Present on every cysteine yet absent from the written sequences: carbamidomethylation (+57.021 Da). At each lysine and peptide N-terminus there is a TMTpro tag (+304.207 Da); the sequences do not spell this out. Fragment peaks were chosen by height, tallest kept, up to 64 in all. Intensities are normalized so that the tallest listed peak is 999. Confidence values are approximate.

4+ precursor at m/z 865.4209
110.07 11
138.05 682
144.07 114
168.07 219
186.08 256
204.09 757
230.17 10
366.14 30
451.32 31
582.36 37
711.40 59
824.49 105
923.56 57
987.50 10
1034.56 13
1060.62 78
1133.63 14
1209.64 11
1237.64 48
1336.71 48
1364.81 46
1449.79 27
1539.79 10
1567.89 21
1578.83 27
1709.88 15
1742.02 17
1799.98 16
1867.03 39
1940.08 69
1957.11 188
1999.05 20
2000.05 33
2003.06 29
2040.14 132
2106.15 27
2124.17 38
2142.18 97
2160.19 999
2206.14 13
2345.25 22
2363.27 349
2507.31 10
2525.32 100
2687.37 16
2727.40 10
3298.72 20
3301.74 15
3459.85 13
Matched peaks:
y1 +K: 451.32
y2 +M: 582.36
y3 +E: 711.40
y4 +I: 824.49
y5 +V: 923.56
y6 +H: 1060.62
b6: 1034.56
b7 +V: 1133.63
HexNAc fragment: 138.05
HexNAc fragment: 144.07
HexNAc-2H2O: 168.07
HexNAc-H2O: 186.08
HexNAc: 204.09
HexHexNAc: 366.14
Y0: 1957.11
Y1: 2160.19
Y2: 2363.27
Y3: 2525.32
Y4: 2687.37
immonium H: 110.07
Sequence: TN(+1501.56)YTLHVIEMK
How sure: high, 90%
Also possible: none close
Calculated monoisotopic mass: 3457.6553 Da
Taxon: Rattus norvegicus
Order not fixed by the main ion series: T1-L5

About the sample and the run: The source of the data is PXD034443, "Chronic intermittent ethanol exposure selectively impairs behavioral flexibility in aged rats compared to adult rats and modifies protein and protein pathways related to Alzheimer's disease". Sample: Rattus norvegicus. Sample conditions: material: hippocampus; time: aged (70 weeks old at start); tmt mix: ethanol gavage and water gavage rats; fraction: 7. Digestion protease: trypsin. Instrument = Q Exactive HF.